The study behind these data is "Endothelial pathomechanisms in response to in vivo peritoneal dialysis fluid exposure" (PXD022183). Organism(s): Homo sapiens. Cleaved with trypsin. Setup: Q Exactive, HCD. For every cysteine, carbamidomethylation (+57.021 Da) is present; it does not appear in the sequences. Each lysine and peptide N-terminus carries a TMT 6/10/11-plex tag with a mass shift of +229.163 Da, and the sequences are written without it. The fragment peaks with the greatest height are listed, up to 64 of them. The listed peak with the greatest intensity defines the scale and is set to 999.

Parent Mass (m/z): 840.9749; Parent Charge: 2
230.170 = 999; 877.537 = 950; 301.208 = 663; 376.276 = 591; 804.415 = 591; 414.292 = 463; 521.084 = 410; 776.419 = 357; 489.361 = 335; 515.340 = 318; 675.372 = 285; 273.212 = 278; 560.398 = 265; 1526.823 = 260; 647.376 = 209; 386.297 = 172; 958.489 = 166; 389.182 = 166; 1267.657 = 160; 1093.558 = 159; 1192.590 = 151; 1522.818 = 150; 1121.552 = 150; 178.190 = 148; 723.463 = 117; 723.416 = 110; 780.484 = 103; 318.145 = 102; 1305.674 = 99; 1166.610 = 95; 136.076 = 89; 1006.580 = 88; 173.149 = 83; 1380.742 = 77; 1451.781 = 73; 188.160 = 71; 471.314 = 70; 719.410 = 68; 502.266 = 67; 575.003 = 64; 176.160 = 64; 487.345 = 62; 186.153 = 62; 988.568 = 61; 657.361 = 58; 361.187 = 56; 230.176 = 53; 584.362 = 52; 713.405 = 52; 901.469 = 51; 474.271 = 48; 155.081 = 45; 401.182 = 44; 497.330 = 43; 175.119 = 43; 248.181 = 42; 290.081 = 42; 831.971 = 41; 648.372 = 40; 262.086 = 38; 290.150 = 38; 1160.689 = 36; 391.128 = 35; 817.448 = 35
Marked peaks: 376.276 -> y1 +K, 489.361 -> y2 +L, 560.398 -> y3 +A, 723.463 -> y4 +Y, 780.484 -> y5 +G, 877.537 -> y6 +P, 1006.580 -> y7 +E, 1166.610 -> y8 +C, 1267.657 -> y9 +T, 1380.742 -> y10 +L, 301.208 -> b1 +A, 414.292 -> b2 +L, 515.340 -> b3 +T, 675.372 -> b4 +C, 804.415 -> b5 +E, 901.469 -> b6 +P, 958.489 -> b7 +G, 1121.552 -> b8 +Y, 1192.590 -> b9 +A, 1305.674 -> b10 +L, 988.568 -> y7-H2O, 497.330 -> b3-H2O, 657.361 -> b4-H2O, 273.212 -> a1, 386.297 -> a2, 487.345 -> a3, 647.376 -> a4, 776.419 -> a5, 1093.558 -> a8, 831.971 -> precursor-H2O++, 155.081 -> internal PG, 262.086 -> internal TC, 290.081 -> internal CE, 318.145 -> internal PGY, 389.182 -> internal PGYA, 391.128 -> internal TCE, 502.266 -> internal PGYAL, 136.076 -> immonium Y, 230.170 -> tag ion
Proposed peptides:
1. ALTCEPGYALK (confidence 99%)
PTMs: only the fixed ones
Molecular formula: C70[13C]8H127N15[15N]2O21S
Calculated monoisotopic mass: 1679.9322 Da
Mass error: +1.8 ppm
Intensity explained: 80%
Bonds covered: 10 of 10
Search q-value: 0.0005
Taxon: Homo sapiens
Residues the ladder does not order: none